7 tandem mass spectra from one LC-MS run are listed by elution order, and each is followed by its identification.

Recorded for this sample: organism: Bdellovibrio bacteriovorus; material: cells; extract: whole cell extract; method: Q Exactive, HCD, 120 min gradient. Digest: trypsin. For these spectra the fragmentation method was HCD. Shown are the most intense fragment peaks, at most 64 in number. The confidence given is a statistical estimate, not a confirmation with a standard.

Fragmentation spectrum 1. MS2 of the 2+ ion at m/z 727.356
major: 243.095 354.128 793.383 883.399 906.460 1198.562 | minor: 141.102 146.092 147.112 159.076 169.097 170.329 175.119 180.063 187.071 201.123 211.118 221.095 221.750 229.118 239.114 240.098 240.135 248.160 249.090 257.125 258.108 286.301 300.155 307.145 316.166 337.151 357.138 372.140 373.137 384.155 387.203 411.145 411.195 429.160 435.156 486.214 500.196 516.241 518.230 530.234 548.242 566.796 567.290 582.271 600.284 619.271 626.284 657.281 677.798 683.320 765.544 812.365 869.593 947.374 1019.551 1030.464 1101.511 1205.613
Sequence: M(+15.99)TGEILPEYQTR
Match confidence: very strong
Calculated monoisotopic mass: 1452.6919 Da | Bonds covered: 6 of 11 | Order not fixed by the main ion series: M1-T2, G3-E4, P7-E8, Y9-T11
Peak assignments:
y1: 175.12
a2: 221.10
b2: 249.09
internal-GEI: 300.16
y3-NH3: 387.20
b4: 435.16
b5-H2O: 530.23
b5: 548.24
y4: 567.29
internal-PEYQT: 619.27
y6: 793.38
y7: 906.46
y8: 1019.55
y10: 1205.61

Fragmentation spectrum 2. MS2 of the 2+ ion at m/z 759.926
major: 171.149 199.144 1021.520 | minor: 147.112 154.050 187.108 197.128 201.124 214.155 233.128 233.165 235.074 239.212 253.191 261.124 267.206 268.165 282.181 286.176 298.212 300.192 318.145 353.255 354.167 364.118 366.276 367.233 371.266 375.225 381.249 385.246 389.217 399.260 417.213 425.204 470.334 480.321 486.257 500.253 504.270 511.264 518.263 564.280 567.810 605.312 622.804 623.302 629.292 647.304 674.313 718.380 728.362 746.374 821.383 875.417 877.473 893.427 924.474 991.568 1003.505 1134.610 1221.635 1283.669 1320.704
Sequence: VVVSLPYGVTEVEK
Match confidence: very strong
Calculated monoisotopic mass: 1517.8341 Da | Bonds covered: 9 of 13 | Order not fixed by the main ion series: Y7-V9, V12-E13
Peak assignments:
y1: 147.11
a2: 171.15
internal-VS: 187.11
b2: 199.14
internal-SL: 201.12
internal-PY-CO: 233.13
internal-PY: 261.12
internal-VVS-H2O: 268.17
internal-VSL-H2O: 282.18
internal-VVS: 286.18
b3: 298.21
internal-VSL: 300.19
internal-PYG: 318.15
b4-H2O: 367.23
y3: 375.23
b4: 385.25
internal-VVSL: 399.26
internal-PYGV: 417.21
b5-H2O: 480.32
y4-H2O: 486.26
y4: 504.27
y9²⁺: 511.26
internal-PYGVT: 518.26
y10²⁺: 567.81
y5: 605.31
internal-PYGVTE: 647.30
y8: 924.47
y9-H2O: 1003.51
y9: 1021.52
y10: 1134.61
y11: 1221.64
y12: 1320.70

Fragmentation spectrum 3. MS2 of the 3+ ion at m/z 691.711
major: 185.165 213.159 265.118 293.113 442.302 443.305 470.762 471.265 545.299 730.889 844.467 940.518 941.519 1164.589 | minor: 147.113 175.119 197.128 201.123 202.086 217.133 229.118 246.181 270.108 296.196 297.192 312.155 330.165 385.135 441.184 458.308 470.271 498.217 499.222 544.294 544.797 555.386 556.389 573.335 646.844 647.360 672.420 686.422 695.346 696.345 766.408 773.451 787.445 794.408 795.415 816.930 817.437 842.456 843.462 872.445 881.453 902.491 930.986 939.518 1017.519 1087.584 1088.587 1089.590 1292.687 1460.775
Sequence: LVVETAPAKFDESIDVALR
Match confidence: very strong
Calculated monoisotopic mass: 2072.1154 Da | Bonds covered: 14 of 18 | Order not fixed by the main ion series: L1-V2, P7-A8, V16-L18
Peak assignments:
y1: 175.12
a2: 185.17
b2: 213.16
internal-PAK: 297.19
internal-VET-H2O: 312.16
internal-VET: 330.17
y4: 458.31
y5: 573.34
y11²⁺: 646.84
y6: 686.42
y13²⁺: 730.89
y14²⁺: 766.41
y7: 773.45
y15²⁺: 816.93
y15²⁺+i: 817.44
y16-H2O²⁺: 872.45
y16²⁺: 881.45
y8: 902.49
y17²⁺: 930.99
y9: 1017.52
y10: 1164.59
y11: 1292.69
y13: 1460.78

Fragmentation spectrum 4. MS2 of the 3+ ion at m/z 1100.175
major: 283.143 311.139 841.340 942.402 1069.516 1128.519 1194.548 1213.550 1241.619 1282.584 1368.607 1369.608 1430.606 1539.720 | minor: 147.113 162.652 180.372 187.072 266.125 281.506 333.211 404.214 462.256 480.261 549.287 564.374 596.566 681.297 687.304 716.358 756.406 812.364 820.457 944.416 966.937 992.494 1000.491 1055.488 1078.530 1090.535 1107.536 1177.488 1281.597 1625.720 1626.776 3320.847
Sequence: AGHLTYLGDAEIGEEVNVGC(+57.02)GTITC(+57.02)NYAADK
Match confidence: strong
Calculated monoisotopic mass: 3297.4918 Da | Bonds covered: 13 of 30 | Order not fixed by the main ion series: A1-H3, L4-T5, Y6-L7, G8-E11, G13-V18, G21-T22, C25-Y27, A28-D30
Peak assignments:
y1: 147.11
b3: 266.13
y4: 404.21
b5: 480.26
y12²⁺: 687.30
b7: 756.41
y7: 841.34
y8: 942.40
y9: 1055.49
b11: 1128.52
y11: 1213.55
b12: 1241.62
y13: 1430.61
y15-H2O: 1625.72

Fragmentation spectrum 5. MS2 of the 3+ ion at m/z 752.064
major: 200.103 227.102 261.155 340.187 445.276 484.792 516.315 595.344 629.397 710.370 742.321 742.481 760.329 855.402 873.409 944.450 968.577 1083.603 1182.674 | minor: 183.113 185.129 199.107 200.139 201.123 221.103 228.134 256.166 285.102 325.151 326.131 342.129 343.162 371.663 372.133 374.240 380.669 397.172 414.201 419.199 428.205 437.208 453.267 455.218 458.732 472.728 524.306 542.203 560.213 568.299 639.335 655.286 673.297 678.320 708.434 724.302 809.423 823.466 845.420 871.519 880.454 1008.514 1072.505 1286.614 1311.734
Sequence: M(+15.99)HSTSLSLAQVDPEILAAINK
Match confidence: very strong
Calculated monoisotopic mass: 2253.1675 Da | Bonds covered: 17 of 20 | Order not fixed by the main ion series: M1-H2, T4-S5, N20-K21
Peak assignments:
internal-SL-H2O: 183.11
internal-LA: 185.13
internal-PE-CO: 199.11
internal-AQ: 200.10
internal-QV-CO: 200.14
internal-SL: 201.12
b2-CH4SO: 221.10
internal-PE: 227.10
internal-QV: 228.13
internal-LAA: 256.17
y2: 261.16
b2: 285.10
internal-PEI: 340.19
internal-DPE: 342.13
internal-QVD: 343.16
b7-H2O²⁺: 371.66
b3: 372.13
y3: 374.24
b7²⁺: 380.67
internal-AQVD: 414.20
b8-H2O²⁺: 428.21
b8²⁺: 437.21
y4: 445.28
internal-PEIL: 453.27
b9²⁺: 472.73
y9²⁺: 484.79
y5: 516.32
internal-PEILA: 524.31
b5-H2O: 542.20
b5: 560.21
internal-PEILAA: 595.34
y6: 629.40
b6-H2O: 655.29
b6: 673.30
b7-H2O: 742.32
y7: 742.48
b7: 760.33
a8: 845.42
b8-H2O: 855.40
y8: 871.52
b8: 873.41
b9-CH4SO: 880.45
b9: 944.45
y9: 968.58
b10-CH4SO: 1008.51
b10: 1072.51
y10: 1083.60
y11: 1182.67
b12: 1286.61

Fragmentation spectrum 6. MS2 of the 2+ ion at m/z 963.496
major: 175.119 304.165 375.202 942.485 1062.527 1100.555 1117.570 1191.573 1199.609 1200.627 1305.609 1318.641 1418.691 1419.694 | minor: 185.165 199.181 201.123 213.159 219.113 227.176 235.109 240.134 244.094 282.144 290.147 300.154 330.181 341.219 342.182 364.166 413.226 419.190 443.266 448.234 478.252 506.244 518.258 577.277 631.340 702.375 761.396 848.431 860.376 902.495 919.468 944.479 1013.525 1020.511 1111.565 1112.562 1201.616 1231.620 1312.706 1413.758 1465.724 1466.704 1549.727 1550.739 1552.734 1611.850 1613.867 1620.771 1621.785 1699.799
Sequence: IIFSFSNPTASAIEAMAR
Match confidence: very strong
Calculated monoisotopic mass: 1924.9717 Da | Bonds covered: 13 of 17 | Order not fixed by the main ion series: A12-I13, A15-A17
Peak assignments:
y1: 175.12
a2: 199.18
b2: 227.18
b4-H2O: 443.27
y4: 448.23
y5: 577.28
y7: 761.40
y8: 848.43
y9: 919.47
y10: 1020.51
y11: 1117.57
y12: 1231.62
y13: 1318.64
y14: 1465.72
y15: 1552.73
y16: 1699.80

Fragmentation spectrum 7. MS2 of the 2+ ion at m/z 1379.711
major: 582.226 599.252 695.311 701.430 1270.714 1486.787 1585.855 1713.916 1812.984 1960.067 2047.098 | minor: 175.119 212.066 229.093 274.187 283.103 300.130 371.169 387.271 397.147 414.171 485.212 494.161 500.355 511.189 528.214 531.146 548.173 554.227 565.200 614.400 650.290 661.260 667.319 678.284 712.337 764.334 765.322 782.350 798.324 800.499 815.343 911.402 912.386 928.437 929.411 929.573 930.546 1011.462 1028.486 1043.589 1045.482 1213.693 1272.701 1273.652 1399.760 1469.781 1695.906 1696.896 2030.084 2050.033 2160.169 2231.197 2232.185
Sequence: NNANNAISFVQVSEGGLNEVSNILVR
Match confidence: very strong
Calculated monoisotopic mass: 2757.4046 Da | Bonds covered: 22 of 25 | Order not fixed by the main ion series: G16-L17, N18-E19
Peak assignments:
y1: 175.12
b2-NH3: 212.07
b2: 229.09
y2: 274.19
b3-NH3: 283.10
b3: 300.13
internal-ANNA: 371.17
y3: 387.27
b4-NH3: 397.15
b4: 414.17
y4: 500.36
b5-NH3: 511.19
b5: 528.21
b6-NH3: 582.23
b6: 599.25
y5: 614.40
b7-NH3: 695.31
y6: 701.43
b7: 712.34
b8-NH3: 782.35
y7: 800.50
b9-H2O: 928.44
b9-NH3: 929.41
b10-NH3: 1028.49
y9: 1043.59
y11: 1213.69
y12: 1270.71
y13: 1399.76
y14: 1486.79
y15: 1585.86
y16-H2O: 1695.91
y16-NH3: 1696.90
y16: 1713.92
y17: 1812.98
y18: 1960.07
y19: 2047.10
y20: 2160.17
y21: 2231.20
y21+i: 2232.19